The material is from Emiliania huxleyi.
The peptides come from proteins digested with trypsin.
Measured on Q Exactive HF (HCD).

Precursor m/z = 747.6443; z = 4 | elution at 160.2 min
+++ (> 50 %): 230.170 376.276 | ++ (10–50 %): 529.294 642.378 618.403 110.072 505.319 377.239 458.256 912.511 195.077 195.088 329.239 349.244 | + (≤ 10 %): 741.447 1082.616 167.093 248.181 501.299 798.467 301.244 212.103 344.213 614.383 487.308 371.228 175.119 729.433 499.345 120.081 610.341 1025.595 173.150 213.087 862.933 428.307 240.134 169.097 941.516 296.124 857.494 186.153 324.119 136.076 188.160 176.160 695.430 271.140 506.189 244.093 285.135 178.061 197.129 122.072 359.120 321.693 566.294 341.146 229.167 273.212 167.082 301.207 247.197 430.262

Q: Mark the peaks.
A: 376.276 = y(1); 505.319 = y(2); 618.403 = y(3); 344.213 = b(1); 458.256 = b(2); 529.294 = b(3); 642.378 = b(4); 741.447 = b(5); 798.467 = b(6); 912.511 = b(7); 1025.595 = b(8); 1082.616 = b(9); 610.341 = b(10) 2+; 862.933 = b(14) 2+; 487.308 = y(2)-H2O; 729.433 = y(4)-NH3; 857.494 = y(5)-H2O; 430.262 = a(2); 501.299 = a(3); 614.383 = a(4); 167.093 = int GH-CO; 195.088 = int GH; 244.093 = int NE; 271.140 = int VGN; 285.135 = int HF; 359.120 = int DNE; 506.189 = int FDNE; 110.072 = imm H; 120.081 = imm F; 230.170 = intact tag

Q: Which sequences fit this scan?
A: (tmt)-NNAIVGNIGHFDNEIQM(ox)EQLEK(tmt) - good, 90%

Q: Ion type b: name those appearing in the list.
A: b1, b2, b3, b4, b5, b6, b7, b8, b9, b10 and b14.

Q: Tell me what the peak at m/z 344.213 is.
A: Peak m/z 344.213 -> b(1): the first residue (N), charge 1+.